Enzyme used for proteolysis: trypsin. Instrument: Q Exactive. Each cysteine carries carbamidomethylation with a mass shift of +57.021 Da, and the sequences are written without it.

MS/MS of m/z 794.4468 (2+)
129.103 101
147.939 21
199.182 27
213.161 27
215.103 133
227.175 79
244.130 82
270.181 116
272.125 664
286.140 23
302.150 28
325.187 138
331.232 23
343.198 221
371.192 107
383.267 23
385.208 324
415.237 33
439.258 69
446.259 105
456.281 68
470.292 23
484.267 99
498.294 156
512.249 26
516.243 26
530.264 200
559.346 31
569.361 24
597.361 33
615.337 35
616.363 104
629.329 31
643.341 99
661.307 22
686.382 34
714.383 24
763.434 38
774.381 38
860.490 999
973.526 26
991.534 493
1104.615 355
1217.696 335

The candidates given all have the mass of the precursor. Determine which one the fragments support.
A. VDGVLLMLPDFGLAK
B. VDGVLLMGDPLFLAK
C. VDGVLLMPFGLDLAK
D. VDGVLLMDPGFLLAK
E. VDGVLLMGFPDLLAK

Which one? C, VDGVLLMPFGLDLAK. How many b and y ions match? 10 for A, 10 for B, 14 for C, 10 for D and 11 for E.

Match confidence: near certain, 99%
Peaks accounted for:
129.103,y1-H2O
199.182,int(LL-CO)
213.161,int(VL)
215.103,b2
227.175,int(LL)
244.130,a3
270.181,int(GVL)
272.125,b3
286.140,int(GLD)
302.150,int(PFG)
331.232,y3
343.198,a4
371.192,b4
383.267,int(GVLL)
385.208,int(DGVL)
415.237,int(PFGL)
446.259,y4
456.281,a5
484.267,b5
530.264,int(PFGLD)
559.346,y5
597.361,b6
616.363,y6
643.341,int(PFGLDL)
763.434,y7
860.490,y8
973.526,y9-H2O
991.534,y9
1104.615,y10
1217.696,y11